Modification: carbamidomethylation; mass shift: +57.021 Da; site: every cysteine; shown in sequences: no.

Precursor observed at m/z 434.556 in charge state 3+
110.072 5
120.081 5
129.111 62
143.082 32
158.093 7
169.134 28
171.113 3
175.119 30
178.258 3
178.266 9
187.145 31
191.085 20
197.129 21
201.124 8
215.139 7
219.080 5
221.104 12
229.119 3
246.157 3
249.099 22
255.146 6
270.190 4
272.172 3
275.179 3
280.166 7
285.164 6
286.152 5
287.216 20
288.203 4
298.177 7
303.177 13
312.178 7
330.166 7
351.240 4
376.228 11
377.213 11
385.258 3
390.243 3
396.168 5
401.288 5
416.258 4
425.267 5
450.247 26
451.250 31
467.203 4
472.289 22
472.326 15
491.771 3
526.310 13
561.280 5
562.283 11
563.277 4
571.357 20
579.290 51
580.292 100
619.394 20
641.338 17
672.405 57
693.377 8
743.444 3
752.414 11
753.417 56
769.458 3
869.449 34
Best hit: SMTLDLDTLHR
Probability correct: 99%
Molecular formula: C54H92N16O19S
Intensity explained: 16%
Bond coverage: 8 of 10
Protein match: Probable oligopeptide ABC transporter, permease protein (RHE_PE00039, Q2K034)
Taxon: Rhizobium etli
Annotation:
* 110.072 = immonium H
* 158.093 = y1-NH3
* 175.119 = y1
* 191.085 = a2
* 219.080 = b2
* 255.146 = y4-NH3^2
* 312.178 = y2
* 425.267 = y3
* 491.771 = y8^2
* 526.310 = y4
* 641.338 = y5
* 869.449 = y7

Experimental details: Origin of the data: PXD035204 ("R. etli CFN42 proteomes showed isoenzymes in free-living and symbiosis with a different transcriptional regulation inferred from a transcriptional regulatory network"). Source organism: Rhizobium etli CFN 42. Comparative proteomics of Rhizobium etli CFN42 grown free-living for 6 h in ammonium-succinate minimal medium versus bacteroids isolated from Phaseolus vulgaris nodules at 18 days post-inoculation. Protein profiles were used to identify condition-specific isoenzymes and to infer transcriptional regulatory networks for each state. Experimental condition: strain: CFN42; material: free-living cells; setting: free-living culture; time: 6 h growth; medium: minimal medium with ammonium chloride and succinate. Digestion enzyme: trypsin. MS/MS on LTQ, fragmentation by HCD.